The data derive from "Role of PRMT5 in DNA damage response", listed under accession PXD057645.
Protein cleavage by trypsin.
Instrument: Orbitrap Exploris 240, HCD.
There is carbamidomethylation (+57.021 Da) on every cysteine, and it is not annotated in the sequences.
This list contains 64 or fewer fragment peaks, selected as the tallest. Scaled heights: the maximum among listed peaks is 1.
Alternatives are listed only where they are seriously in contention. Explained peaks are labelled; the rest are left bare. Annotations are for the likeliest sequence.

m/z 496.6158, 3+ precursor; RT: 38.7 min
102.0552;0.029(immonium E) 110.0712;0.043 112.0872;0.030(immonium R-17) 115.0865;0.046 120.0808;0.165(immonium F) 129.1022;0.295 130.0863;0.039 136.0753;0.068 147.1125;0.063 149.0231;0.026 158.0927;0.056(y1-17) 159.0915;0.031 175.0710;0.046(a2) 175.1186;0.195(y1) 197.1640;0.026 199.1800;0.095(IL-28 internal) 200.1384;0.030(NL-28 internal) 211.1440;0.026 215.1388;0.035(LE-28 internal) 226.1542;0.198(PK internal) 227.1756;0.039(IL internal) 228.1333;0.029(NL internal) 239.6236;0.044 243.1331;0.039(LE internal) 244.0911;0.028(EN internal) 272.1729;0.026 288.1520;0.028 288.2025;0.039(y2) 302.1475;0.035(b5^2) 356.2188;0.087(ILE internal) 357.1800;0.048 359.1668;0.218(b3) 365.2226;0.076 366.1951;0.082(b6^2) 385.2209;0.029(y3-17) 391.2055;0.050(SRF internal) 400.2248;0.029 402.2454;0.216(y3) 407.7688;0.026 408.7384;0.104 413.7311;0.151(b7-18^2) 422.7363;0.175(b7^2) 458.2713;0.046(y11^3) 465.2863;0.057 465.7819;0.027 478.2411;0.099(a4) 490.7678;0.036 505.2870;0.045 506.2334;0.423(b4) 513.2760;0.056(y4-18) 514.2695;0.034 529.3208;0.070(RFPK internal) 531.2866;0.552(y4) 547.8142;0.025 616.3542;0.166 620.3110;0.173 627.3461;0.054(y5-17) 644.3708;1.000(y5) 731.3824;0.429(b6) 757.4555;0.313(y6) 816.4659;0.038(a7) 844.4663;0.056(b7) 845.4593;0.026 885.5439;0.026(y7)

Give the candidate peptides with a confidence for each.
DSRFPKILENLR (prob. 0.99)